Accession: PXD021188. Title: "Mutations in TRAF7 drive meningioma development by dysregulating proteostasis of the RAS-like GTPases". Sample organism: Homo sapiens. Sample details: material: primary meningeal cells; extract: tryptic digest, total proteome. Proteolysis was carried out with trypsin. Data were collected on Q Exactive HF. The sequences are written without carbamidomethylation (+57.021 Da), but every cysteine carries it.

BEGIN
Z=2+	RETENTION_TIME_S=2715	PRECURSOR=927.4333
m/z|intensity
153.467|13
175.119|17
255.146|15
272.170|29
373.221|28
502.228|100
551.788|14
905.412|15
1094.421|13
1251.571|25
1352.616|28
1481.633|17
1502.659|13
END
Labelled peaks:
175.119	y(1)
272.170	y(2)
373.221	y(3)
1251.571	y(12)
502.228	b(4)
1352.616	b(13)
1481.633	b(14)
255.146	y(2)-NH3
Leading candidate: TERDTPGHGSGWAETPR
Confidence in the match: probable, 90%
Molecular formula: C77H116N26O28 | Mass error: +3.7 ppm | Matched intensity: 79% | Protein: Splicing factor 3B subunit 1 (SF3B1, O75533) | Protein positions: 299-315 | Observed mass: 1852.852 Da | Residues the ladder does not order: T1-D4, P6-A13